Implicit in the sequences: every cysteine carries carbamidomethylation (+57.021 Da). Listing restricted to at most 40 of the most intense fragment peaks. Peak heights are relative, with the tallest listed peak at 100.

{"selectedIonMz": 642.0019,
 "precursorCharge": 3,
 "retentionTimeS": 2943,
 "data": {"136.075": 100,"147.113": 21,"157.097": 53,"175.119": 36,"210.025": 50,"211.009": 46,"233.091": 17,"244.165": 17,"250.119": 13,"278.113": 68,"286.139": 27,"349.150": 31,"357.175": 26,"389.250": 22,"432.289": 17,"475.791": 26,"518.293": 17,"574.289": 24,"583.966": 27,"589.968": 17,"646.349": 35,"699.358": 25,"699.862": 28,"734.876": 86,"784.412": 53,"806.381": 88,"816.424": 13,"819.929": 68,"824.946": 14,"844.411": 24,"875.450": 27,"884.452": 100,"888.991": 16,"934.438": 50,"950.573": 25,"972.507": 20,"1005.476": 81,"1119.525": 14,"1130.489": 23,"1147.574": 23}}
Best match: GVEAVAIHGGKDQEERTK (confidence 0.90)
Modified residues: none; Molecular formula: C80H134N26O29; Error: +1.5 ppm; Explained intensity: 39%; Bonds covered: 7 of 17; Observed mass: 1922.984 Da; Residues the ladder does not order: G1-V2, I7-H8, G9-T17
Peaks accounted for: 147.113 [y1] | 1147.574 [y10] | 574.289 [y10++] | 699.358 [y12++] | 734.876 [y13++] | 784.412 [y14++] | 819.929 [y15++] | 884.452 [y16++] | 589.968 [y16+++] | 157.097 [b2] | 286.139 [b3] | 357.175 [b4] | 875.450 [y16-H2O++] | 699.862 [y12++ 13C]
Further peaks fit a co-eluting peptide: YNAQCQETIR (2+, m/z 641.80): 175.119 [y1] | 278.113 [b2] | 349.150 [b3] | 389.250 [y3] | 518.293 [y4] | 646.349 [y5] | 806.381 [y6] | 934.438 [y7] | 1005.476 [y8] | 1119.525 [y9]

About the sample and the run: The study's record names Homo sapiens and Mus musculus. The protein sample was treated with trypsin for digestion. The experiment used Q Exactive as its mass spectrometer.